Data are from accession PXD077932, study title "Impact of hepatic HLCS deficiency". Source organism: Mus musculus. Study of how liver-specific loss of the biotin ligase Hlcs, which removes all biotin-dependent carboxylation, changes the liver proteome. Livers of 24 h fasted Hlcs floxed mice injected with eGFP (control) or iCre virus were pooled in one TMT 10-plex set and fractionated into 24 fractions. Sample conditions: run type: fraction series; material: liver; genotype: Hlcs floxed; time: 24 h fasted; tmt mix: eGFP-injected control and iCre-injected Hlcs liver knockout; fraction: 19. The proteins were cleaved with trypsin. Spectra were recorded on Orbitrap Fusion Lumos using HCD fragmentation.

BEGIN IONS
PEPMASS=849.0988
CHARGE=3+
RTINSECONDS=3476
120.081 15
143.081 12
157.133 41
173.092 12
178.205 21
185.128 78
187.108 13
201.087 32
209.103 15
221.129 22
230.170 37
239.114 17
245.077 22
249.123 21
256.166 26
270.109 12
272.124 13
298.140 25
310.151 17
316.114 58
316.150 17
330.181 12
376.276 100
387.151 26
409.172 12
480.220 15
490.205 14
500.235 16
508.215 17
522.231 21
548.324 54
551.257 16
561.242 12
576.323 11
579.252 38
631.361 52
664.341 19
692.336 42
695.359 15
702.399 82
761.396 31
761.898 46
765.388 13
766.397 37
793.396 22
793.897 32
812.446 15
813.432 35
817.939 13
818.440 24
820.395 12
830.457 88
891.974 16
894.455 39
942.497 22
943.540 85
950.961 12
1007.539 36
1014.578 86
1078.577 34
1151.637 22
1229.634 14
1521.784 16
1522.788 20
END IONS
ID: LAAEDVTFIGPDTHAIQAM[+15.9949]GDK[+229.1629] (prob. 99%)
Theoretical neutral mass: 2544.2733 Da
Error: +0.5 ppm
Intensity explained: 71%
Bond coverage: 11 of 21
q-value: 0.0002
Observed mass: 2544.275 Da
Explained peaks: imm. F (120.081), a2 (157.133), b2 (185.128), whole tag (230.170), b3 (256.166), internal GPD (270.109), internal AAE (272.124), internal DVT-H2O (298.140), internal THA (310.151), internal AED (316.114), internal DVT (316.150), y1 (376.276), internal AAED (387.151), b5 (500.235), internal PDTHA (522.231), y3 (548.324), y4-CH4SO (631.361), y4 (695.359), y5-CH4SO (702.399), y13-CH4SO^2+ (761.396), y13-CH4SO^2+ isotope (761.898), y5 (766.397), y13^2+ (793.396), y13^2+ isotope (793.897), y6-CH4SO (830.457), y6 (894.455), b9-H2O (942.497), y7-CH4SO (943.540), y7 (1007.539), y8-CH4SO (1014.578), y8 (1078.577), y9-CH4SO (1151.637), y13-CH4SO (1521.784), y13-CH4SO isotope (1522.788)